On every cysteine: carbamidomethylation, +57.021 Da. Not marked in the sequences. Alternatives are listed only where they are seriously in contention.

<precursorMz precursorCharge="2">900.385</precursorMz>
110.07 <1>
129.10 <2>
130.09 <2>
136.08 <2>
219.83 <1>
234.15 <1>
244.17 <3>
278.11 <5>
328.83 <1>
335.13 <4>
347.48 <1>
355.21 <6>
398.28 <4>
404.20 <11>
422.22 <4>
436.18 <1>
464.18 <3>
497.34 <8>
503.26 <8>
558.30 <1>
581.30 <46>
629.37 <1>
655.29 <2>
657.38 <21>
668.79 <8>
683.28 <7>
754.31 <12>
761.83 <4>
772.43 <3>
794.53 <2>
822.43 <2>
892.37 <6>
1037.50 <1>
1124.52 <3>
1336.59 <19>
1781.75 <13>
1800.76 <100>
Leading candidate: YNGEPDSTERNDTSSK (probable, 90%)
PTMs: none
Calculated monoisotopic mass: 1798.7606 Da
Intensity explained: 19%
Backbone bonds with an ion: 7 of 15
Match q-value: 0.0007
Neutral mass: 1798.755 Da
Residues whose order the peaks leave open: Y1-N2, P5-D6, T8-D12, T13-S14, S15-K16
Annotation: {"y_1-H2O": 129.10, "y_1-NH3": 130.09, "immonium Y": 136.08, "y_2": 234.15, "b_2": 278.11, "b_3": 335.13, "y_4": 422.22, "a_4": 436.18, "b_4": 464.18, "y_12^2": 668.79, "y_14^2": 761.83, "y_9": 1037.50, "y_10": 1124.52, "y_12": 1336.59}

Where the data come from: The material is from Gallus gallus. Conditions of this sample: material: mitotic chromosome scaffold; silac mix: SMC2 on versus SMC2 off. Proteins were digested with trypsin. MS/MS acquired on LTQ Orbitrap Velos.